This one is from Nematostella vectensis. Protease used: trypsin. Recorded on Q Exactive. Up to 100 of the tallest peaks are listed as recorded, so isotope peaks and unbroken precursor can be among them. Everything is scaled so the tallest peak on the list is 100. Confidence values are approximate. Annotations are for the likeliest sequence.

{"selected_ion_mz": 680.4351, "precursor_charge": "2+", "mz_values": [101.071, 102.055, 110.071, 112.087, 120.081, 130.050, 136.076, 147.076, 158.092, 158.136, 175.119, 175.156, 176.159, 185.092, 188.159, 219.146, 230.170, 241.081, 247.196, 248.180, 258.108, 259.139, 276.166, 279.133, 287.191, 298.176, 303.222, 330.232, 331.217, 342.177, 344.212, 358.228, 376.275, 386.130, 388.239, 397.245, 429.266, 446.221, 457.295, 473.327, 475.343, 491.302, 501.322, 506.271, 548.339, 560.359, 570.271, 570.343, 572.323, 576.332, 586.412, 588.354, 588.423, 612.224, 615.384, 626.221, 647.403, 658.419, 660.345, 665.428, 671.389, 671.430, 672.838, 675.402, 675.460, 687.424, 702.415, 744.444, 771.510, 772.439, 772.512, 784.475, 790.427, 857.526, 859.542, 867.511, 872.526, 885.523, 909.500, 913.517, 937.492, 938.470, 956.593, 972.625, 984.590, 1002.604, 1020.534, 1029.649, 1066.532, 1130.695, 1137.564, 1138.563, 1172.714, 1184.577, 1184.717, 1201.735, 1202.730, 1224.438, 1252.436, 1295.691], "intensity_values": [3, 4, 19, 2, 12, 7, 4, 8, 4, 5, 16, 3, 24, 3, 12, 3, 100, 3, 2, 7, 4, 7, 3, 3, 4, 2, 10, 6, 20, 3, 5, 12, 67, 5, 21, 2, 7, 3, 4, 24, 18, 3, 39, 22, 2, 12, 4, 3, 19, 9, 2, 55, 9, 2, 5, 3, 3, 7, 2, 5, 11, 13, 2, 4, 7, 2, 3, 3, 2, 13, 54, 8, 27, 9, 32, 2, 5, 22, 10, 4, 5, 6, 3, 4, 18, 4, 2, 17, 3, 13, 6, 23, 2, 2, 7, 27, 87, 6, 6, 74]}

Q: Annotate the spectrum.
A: 376.275 = y1 +K[+229.1629], 475.343 = y2 +V, 588.423 = y3 +L, 675.460 = y4 +S, 772.512 = y5 +P, 859.542 = y6 +S, 972.625 = y7 +L, 1029.649 = y8 +G, 331.217 = b1 +[+229.1629]-T, 388.239 = b2 +G, 501.322 = b3 +L, 588.354 = b4 +S, 772.439 = b6 +PS, 885.523 = b7 +L, 984.590 = b8 +V, 570.343 = b4-H2O, 867.511 = b7-H2O, 303.222 = a1, 473.327 = a3, 560.359 = a4, 744.444 = a6, 857.526 = a7, 956.593 = a8, 671.430 = parent-H2O++, 298.176 = internal LSP, 397.245 = internal PSLV, 230.170 = whole tag

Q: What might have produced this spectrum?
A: [+229.1629]-TGLSPSLVK[+229.1629]
Confidence: 99%

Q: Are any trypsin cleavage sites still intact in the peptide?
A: No missed sites.

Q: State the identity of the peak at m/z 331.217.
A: m/z 331.217 is identified as b1, representing the first residue (T), charge 1+.

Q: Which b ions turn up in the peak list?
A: b1, b2, b3, b4, b6, b7 and b8.